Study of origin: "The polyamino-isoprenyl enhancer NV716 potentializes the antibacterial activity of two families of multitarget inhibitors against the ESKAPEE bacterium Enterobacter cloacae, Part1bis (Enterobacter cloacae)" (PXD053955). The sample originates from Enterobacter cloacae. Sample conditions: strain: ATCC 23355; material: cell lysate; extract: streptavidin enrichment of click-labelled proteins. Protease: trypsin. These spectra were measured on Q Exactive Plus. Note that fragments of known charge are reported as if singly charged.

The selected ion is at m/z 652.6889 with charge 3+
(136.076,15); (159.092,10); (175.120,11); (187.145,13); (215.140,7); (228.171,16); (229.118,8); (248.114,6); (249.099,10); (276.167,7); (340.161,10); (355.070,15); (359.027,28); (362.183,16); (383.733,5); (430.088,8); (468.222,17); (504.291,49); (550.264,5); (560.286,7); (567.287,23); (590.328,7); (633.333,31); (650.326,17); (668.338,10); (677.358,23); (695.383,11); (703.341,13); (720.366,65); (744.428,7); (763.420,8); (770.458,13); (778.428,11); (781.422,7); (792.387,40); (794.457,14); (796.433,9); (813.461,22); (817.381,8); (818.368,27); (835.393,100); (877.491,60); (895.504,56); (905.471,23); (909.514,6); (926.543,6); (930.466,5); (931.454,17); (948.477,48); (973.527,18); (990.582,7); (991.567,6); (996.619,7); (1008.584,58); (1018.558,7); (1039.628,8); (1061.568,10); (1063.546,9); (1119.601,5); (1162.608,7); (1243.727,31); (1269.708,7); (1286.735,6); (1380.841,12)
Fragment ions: 835.393 [y(7)]; 720.366 [y(6)]; 877.491 [b(8)-18]; 1008.584 [b(9)]; 895.504 [b(8)]; 504.291 [y(4)]; 948.477 [y(8)]; 633.333 [y(5)]; 818.368 [y(7)-17]; 567.287 [int(PNQQV)]; 931.454 [y(8)-17]; 468.222 [int(PNQQ)]; 228.171 [b(2)]; 794.457 [b(7)]; 187.145 [int(TI-28)]; 703.341 [y(6)-17]; 695.383 [b(6)]; 175.120 [y(1)]; 1061.568 [y(9)]; 340.161 [int(PNQ)]; 668.338 [int(PNQQVT)]; 817.381 [y(7)-18]; 229.118 [int(ID)]; 1162.608 [y(10)]; 990.582 [b(9)-18]; 215.140 [int(TI)]; 276.167 [y(2)]; 991.567 [b(9)-17]; 930.466 [y(8)-18]
Candidates, best first:
1) VKPNQQVTIIDSEGK[+43.0058]TR (prob. 0.90)
Modifications: carbamylation on K15; Chemical formula: C82H142N26O29; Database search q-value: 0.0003; Neutral mass: 1955.045 Da